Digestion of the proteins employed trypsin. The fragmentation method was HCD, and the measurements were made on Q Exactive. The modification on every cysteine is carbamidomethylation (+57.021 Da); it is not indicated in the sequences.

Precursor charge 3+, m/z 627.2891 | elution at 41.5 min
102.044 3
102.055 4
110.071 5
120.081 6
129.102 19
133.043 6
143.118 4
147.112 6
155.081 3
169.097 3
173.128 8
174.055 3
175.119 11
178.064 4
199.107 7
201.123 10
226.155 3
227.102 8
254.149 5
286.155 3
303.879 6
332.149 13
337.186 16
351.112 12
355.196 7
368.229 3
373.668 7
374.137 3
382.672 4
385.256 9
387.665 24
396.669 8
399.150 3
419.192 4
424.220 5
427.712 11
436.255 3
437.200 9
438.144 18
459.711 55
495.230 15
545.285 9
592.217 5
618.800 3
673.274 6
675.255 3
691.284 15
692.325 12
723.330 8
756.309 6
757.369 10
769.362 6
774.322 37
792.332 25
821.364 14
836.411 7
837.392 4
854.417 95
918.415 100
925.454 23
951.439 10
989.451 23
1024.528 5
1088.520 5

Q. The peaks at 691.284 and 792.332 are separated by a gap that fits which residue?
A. The difference is 101.048, which corresponds to threonine (T), residue mass 101.048.

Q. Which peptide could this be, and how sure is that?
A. CW(kyn)SPGVTVAPEM(ox)CPIR (fairly confident)

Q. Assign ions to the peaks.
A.
y1 175.119
y3 385.256
y4 545.285
y5 692.325
y6 821.364
y7 918.415
y7^2 459.711
y8 989.451
y8^2 495.230
y9 1088.520
b2 351.112
b3 438.144
b5 592.217
b6 691.284
b7 792.332
y3-NH3 368.229
y6-CH4SO 757.369
y7-CH4SO 854.417
y7-CH4SO^2 427.712
y8-CH4SO 925.454
y9-CH4SO 1024.528
b6-H2O 673.274
b7-H2O 774.322
a1 133.043
int PG 155.081
int AP 169.097
int VT-CO 173.128
int PE-CO 199.107
int VT 201.123
int PE 227.102
int PGV 254.149
int PGVT 355.196
int PEM(ox) 374.137
immonium E 102.055

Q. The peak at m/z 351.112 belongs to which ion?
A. The peak at m/z 351.112 belongs to b2, i.e. the first 2 residues (CW), charge 1+.